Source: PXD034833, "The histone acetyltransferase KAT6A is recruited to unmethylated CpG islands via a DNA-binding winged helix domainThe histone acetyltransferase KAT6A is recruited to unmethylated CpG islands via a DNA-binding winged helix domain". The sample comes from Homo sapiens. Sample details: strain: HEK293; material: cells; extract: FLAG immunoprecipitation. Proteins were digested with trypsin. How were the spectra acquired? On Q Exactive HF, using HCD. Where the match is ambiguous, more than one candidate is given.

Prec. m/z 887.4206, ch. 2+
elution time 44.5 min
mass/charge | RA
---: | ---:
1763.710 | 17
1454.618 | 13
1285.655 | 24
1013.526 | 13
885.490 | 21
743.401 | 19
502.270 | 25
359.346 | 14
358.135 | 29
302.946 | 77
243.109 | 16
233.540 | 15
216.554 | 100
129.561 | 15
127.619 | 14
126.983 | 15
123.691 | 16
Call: NQDMSGQQAAQLAQQR (probable)
Precursor error: +2.4 ppm | Share of listed intensity explained: 33% | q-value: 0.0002 | From protein: Methylcytosine dioxygenase TET2 (TET2, Q6N021) | Position in protein: 903-918 | Precursor neutral mass: 1772.827 Da
Assigned peaks: 358.135 -> b3; 502.270 -> y4; 1285.655 -> y12; 885.490 -> y8; 743.401 -> y6; 243.109 -> b2; 1454.618 -> b14-NH3